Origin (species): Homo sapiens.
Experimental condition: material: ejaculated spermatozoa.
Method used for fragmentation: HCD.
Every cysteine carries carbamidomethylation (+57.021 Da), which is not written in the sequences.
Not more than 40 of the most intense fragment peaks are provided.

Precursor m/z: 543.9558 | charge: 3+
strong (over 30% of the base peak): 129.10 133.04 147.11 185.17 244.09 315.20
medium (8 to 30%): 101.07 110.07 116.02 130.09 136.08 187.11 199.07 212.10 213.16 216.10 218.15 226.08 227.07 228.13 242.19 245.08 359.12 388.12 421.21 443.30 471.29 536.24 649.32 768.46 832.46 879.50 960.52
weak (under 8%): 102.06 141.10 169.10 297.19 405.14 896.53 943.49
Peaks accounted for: 147.11 is y1 +K | 218.15 is y2 +A | 315.20 is y3 +P | 443.30 is y4 +K | 832.46 is y7 +EM(ox)L | 960.52 is y8 +Q | 213.16 is b2 +VL | 129.10 is y1-H2O | 130.09 is y1-NH3 | 297.19 is y3-H2O | 768.46 is y7-CH4SO | 896.53 is y8-CH4SO | 943.49 is y8-NH3 | 185.17 is a2 | 141.10 is internal-PA-CO | 169.10 is internal-PA | 216.10 is internal-NE-CO | 226.08 is internal-NE-H2O | 227.07 is internal-ED-H2O | 228.13 is internal-LN | 242.19 is internal-LK | 244.09 is internal-NE | 245.08 is internal-ED | 359.12 is internal-NED | 405.14 is internal-QEM(ox) | 101.07 is Q immonium | 102.06 is E immonium
Peptide matches:
#1 VLNEDVQEM(ox)LKPAK (0.99)
Mods: oxidation on M9
Monoisotopic mass: 1628.8444 Da
Matched intensity: 72%
Bonds covered: 7 of 13
Neutral mass: 1628.846 Da